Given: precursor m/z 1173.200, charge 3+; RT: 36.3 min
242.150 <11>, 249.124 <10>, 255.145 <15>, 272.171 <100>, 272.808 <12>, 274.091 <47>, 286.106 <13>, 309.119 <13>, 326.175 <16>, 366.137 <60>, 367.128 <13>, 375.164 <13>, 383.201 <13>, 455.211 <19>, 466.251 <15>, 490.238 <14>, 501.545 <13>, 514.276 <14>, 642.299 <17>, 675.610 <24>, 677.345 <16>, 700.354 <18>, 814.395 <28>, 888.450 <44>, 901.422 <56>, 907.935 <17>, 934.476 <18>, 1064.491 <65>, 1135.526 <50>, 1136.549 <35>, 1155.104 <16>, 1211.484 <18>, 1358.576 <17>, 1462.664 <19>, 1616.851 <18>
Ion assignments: y2 +PR = 272.171, y4 +NQ = 514.276, y5 +W = 700.354, y6 +N = 814.395, y7 +S = 901.422, y8 +Y = 1064.491, y9 +A = 1135.526, b3 +DIP = 326.175, b4 +E = 455.211, y2-NH3 = 255.145, y3-NH3 = 383.201, y4-NH3^2 = 249.124, int. LQ = 242.150
Peptide: DIPELPEREEGEGEESELQNTAYSNWNQPR isolated at M+1
Reliability: probable
Modified residues: none | Formula: C148H222N42O58 | Theoretical neutral mass: 3515.5713 Da | Share of listed intensity explained: 47% | Bonds covered: 9 of 29 | Source protein: Multiple PDZ domain protein (MPDZ, O75970) | Precursor neutral mass: 3516.578 Da (M+1 peak)

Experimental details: Sample species: Homo sapiens. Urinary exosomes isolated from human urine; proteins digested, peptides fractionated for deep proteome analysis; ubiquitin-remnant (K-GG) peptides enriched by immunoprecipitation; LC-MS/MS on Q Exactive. The sample: material: urinary exosomes. Protein cleavage by trypsin. Fragmented by HCD.